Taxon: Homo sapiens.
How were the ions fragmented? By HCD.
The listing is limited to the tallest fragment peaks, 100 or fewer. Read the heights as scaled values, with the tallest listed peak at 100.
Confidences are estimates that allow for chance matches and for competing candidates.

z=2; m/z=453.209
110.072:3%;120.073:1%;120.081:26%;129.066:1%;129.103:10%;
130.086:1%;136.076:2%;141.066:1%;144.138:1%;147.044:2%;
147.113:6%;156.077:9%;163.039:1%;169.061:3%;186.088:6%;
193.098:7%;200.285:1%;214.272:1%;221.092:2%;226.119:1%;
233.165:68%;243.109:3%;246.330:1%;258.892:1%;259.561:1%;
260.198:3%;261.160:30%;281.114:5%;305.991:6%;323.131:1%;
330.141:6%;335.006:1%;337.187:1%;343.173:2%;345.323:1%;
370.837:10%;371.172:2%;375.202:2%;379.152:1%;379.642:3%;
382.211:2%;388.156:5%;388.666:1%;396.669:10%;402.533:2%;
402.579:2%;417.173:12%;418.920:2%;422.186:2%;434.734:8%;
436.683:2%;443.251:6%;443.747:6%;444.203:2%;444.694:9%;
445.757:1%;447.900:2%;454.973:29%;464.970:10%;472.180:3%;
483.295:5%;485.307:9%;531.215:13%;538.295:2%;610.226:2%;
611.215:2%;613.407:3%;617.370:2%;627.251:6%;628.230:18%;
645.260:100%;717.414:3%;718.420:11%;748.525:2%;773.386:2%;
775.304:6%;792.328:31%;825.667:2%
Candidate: LFNNSSSH, 0.99
Modifications: none | Calculated mass: 904.4039 Da | Bond coverage: 7 of 7 | Neutral mass: 904.403 Da | Residues the ladder does not order: none
Peak labels:
110.072  imm. H
120.081  imm. F
156.077  y1
233.165  a2
243.109  y2
261.160  b2
323.131  y6(2+)
330.141  y3
375.202  b3
388.156  y7-NH3(2+)
396.669  y7(2+)
417.173  y4
444.203  precursor-H2O(2+)
444.694  precursor-NH3(2+)
531.215  y5
627.251  y6-H2O
628.230  y6-NH3
645.260  y6
775.304  y7-NH3
792.328  y7